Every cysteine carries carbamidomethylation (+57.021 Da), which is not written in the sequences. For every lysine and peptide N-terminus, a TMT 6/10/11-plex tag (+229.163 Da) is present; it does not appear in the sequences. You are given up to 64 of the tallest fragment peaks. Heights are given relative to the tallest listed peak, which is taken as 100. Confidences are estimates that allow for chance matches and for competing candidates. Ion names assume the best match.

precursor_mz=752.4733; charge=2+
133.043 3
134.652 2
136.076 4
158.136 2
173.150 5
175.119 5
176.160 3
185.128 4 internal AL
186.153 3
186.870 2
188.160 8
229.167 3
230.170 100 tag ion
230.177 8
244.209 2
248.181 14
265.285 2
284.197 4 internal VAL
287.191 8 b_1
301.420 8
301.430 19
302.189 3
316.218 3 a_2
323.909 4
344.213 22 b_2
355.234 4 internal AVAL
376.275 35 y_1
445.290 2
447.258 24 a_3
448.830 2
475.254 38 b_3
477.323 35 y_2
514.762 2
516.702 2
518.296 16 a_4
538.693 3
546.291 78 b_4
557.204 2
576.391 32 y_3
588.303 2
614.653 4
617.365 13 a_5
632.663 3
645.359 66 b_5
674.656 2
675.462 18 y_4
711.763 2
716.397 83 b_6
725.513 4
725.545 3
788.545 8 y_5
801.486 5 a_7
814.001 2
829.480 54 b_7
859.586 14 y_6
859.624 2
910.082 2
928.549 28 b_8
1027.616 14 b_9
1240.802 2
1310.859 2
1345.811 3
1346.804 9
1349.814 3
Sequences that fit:
* GGMAVALVVTK (secure)
Modifications: only the fixed ones
Monoisotopic mass: 1502.9260 Da
Precursor mass error: +4.0 ppm
Share of listed intensity explained: 81%
Bond coverage: 10 of 10
From protein: RNA-binding protein Ro60 (RO60, O08848)
Observed mass: 1502.932 Da
Stretches of unproven order: none

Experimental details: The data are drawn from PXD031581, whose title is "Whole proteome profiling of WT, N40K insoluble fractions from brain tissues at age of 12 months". Origin (species): Mus musculus. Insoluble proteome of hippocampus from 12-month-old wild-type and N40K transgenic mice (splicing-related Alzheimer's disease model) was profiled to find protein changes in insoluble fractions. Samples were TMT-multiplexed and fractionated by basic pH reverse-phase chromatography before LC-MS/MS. The sample: run type: fraction series; material: hippocampus; time: 12 months of age; extract: RIPA-insoluble fraction (8 M urea, 2% SDS); tmt mix: wild type and N40K transgenic; fraction: 32. Protein digestion was performed with trypsin. How were the spectra acquired? On Q Exactive HF, using HCD.